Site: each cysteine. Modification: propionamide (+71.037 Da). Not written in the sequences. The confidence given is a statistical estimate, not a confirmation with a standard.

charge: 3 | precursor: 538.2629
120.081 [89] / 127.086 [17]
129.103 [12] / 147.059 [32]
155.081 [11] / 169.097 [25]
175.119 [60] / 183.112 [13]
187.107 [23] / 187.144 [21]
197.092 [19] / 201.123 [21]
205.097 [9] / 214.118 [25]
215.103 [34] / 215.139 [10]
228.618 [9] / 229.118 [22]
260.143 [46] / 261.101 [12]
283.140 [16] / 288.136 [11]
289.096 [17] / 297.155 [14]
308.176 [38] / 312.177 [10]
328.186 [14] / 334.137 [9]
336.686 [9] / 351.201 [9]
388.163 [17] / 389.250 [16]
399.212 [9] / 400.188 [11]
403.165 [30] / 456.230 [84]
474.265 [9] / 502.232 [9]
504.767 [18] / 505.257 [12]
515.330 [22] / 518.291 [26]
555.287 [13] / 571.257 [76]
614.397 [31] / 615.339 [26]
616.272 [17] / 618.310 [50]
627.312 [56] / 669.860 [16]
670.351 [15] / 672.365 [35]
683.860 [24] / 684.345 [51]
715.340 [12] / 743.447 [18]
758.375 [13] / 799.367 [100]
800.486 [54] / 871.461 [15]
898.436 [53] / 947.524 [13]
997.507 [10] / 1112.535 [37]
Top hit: VNCIDVVDLDGSHR
Probability: 99%
Calculated monoisotopic mass: 1611.7675 Da | Precursor mass error: -0.4 ppm | Matched intensity: 39% | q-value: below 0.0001 | Protein match: Low-density lipoprotein receptor-related protein 2 (LRP2, F1N6H1) | Residues: 489-502 | Taxon: Bos taurus | Order not shown by the fragments: V1-N2
Matched peaks:
120.081 [89] <unknown> / 127.086 [17] <unknown>
129.103 [12] <unknown> / 147.059 [32] <unknown>
155.081 [11] <unknown> / 169.097 [25] <unknown>
175.119 [60] <y1> / 183.112 [13] <unknown>
187.107 [23] <unknown> / 187.144 [21] <unknown>
197.092 [19] <b2-NH3> / 201.123 [21] <unknown>
205.097 [9] <unknown> / 214.118 [25] <b2>
215.103 [34] <unknown> / 215.139 [10] <unknown>
228.618 [9] <y4^2+> / 229.118 [22] <unknown>
260.143 [46] <unknown> / 261.101 [12] <unknown>
283.140 [16] <unknown> / 288.136 [11] <unknown>
289.096 [17] <unknown> / 297.155 [14] <unknown>
308.176 [38] <unknown> / 312.177 [10] <y2>
328.186 [14] <internal IDV> / 334.137 [9] <unknown>
336.686 [9] <unknown> / 351.201 [9] <unknown>
388.163 [17] <b3> / 389.250 [16] <unknown>
399.212 [9] <y3> / 400.188 [11] <y7^2+>
403.165 [30] <internal CID> / 456.230 [84] <y4>
474.265 [9] <unknown> / 502.232 [9] <internal CIDV>
504.767 [18] <unknown> / 505.257 [12] <unknown>
515.330 [22] <unknown> / 518.291 [26] <unknown>
555.287 [13] <unknown> / 571.257 [76] <y5>
614.397 [31] <unknown> / 615.339 [26] <unknown>
616.272 [17] <b5> / 618.310 [50] <unknown>
627.312 [56] <unknown> / 669.860 [16] <unknown>
670.351 [15] <unknown> / 672.365 [35] <unknown>
683.860 [24] <unknown> / 684.345 [51] <y6>
715.340 [12] <b6> / 743.447 [18] <unknown>
758.375 [13] <unknown> / 799.367 [100] <y7>
800.486 [54] <unknown> / 871.461 [15] <unknown>
898.436 [53] <y8> / 947.524 [13] <unknown>
997.507 [10] <y9> / 1112.535 [37] <y10>
Apparently also in the isolation window: RQVSASELHTSGILGPETLR/4 at m/z 538.54, with y3 at 389.250, y4 at 518.291, y6 at 672.365, b7 at 758.375, b8 at 871.461

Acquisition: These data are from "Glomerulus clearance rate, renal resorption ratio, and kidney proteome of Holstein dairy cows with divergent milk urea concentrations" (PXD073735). Taxon: Bos taurus. Conditions of this sample: strain: German Holstein; material: kidney cortex and medulla; medium: total mixed ration, 15% crude protein. Proteins were digested with trypsin. What were the spectra measured on? Q Exactive HF.